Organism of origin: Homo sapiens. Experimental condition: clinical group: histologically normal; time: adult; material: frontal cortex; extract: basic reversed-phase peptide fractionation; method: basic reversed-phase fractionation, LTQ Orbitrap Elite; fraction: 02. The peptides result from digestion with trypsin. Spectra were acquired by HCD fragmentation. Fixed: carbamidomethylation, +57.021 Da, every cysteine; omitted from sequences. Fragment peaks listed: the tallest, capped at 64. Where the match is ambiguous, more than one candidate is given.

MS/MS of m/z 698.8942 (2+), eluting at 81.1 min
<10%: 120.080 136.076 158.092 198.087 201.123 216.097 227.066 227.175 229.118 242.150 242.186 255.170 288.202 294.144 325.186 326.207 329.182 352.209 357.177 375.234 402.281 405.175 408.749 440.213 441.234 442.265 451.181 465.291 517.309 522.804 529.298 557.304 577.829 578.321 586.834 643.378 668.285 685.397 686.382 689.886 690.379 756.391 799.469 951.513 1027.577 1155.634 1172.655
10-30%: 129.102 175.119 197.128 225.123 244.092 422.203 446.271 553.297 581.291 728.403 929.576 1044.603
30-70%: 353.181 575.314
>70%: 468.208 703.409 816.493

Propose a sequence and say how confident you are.
1) [Gln->pyro-Glu]-QLQDILKEASLR, confident

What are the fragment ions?
158.092 → y(1)-NH3
175.119 → y(1)
197.128 → a(2)
201.123 → SL internal
216.097 → QD-CO internal
225.123 → b(2)
227.175 → IL internal
229.118 → DI internal
242.150 → LQ internal
242.186 → LK internal
244.092 → QD internal
288.202 → y(2)
325.186 → a(3)
329.182 → KEA internal
352.209 → y(6)(2+)
353.181 → b(3)
357.177 → LQD internal
375.234 → y(3)
408.749 → y(7)(2+)
440.213 → a(4)
442.265 → LKEA internal
446.271 → y(4)
451.181 → b(4)-NH3
465.291 → y(8)(2+)
468.208 → b(4)
522.804 → y(9)(2+)
553.297 → a(5)
557.304 → y(5)-H2O
575.314 → y(5)
577.829 → y(10)-H2O(2+)
578.321 → y(10)-NH3(2+)
581.291 → b(5)
586.834 → y(10)(2+)
643.378 → y(11)(2+)
685.397 → y(6)-H2O
686.382 → y(6)-NH3
689.886 → prec-H2O(2+)
690.379 → prec-NH3(2+)
703.409 → y(6)
799.469 → y(7)-NH3
816.493 → y(7)
929.576 → y(8)
951.513 → b(8)
1027.577 → y(9)-NH3
1044.603 → y(9)
1155.634 → y(10)-NH3
1172.655 → y(10)

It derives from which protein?
Protein rogdi homolog (ROGDI, Q9GZN7), residues 33 to 44.

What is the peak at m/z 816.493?
At m/z 816.493 the ion is y(7), which denotes the last 7 residues (LKEASLR), charge 1+.